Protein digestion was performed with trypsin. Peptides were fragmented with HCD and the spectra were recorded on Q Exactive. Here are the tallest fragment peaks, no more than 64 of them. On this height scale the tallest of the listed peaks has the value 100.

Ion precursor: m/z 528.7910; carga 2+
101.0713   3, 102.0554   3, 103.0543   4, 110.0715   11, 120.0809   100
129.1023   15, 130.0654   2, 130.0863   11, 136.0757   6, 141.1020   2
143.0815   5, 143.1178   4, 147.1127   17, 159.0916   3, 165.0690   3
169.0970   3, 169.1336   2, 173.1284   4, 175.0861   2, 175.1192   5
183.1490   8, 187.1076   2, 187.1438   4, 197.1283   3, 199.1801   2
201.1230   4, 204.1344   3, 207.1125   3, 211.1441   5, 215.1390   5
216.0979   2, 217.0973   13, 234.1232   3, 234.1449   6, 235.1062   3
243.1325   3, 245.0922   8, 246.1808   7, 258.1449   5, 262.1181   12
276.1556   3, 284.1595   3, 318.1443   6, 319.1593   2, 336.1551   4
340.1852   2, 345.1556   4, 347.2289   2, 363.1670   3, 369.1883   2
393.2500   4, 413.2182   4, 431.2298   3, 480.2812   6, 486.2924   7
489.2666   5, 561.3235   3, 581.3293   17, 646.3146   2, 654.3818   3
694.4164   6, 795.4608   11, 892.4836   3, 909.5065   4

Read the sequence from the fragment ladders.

The precursor's neutral mass is 1055.567 Da, given m/z 528.7910 and charge 2+.

y ladder (C-terminus first), start = water + proton (19.018):
y1 147.1127: +128.0949 = K
y2 246.1808: +99.0681 = V
y3 393.2500: +147.0692 = F
y4 480.2812: +87.0312 = S
y5 581.3293: +101.0481 = T
y6 694.4164: +113.0871 = L/I
y7 795.4608: +101.0444 = T
y8 909.5065: +114.0457 = N
The gap from the last y ion to the whole peptide (MH+) is 147.07, which corresponds to F

b ladder from the N-terminus, baseline proton = 1.007:
b2 262.1181: +261.1108 = possibly F + N (order not shown)
b3 363.1670: +101.0489 = T

Result: FNTITSFVK, 1055.565 Da (calculated). The mass differences alone cannot distinguish L from I.

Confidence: 99%
Fragment matches:
ion	m/z
imm(F)	120.0809
y1	147.1127
y5	581.3293
y1-H2O	129.1023
internal-SF-H2O	217.0973
b2	262.1181
y1-NH3	130.0863
y7	795.4608
b2-NH3	245.0922
y2	246.1808
internal-TSF-H2O	318.1443
y4	480.2812
y6	694.4164
internal-TI	215.1390
y3	393.2500
internal-TI-CO	187.1438
y8	909.5065
internal-TSF	336.1551
b3-H2O	345.1556
b3	363.1670
internal-SF	235.1062
internal-TI-H2O	197.1283
internal-SF-CO	207.1125
a2	234.1232
y8-NH3	892.4836
internal-NT	216.0979
b6-H2O	646.3146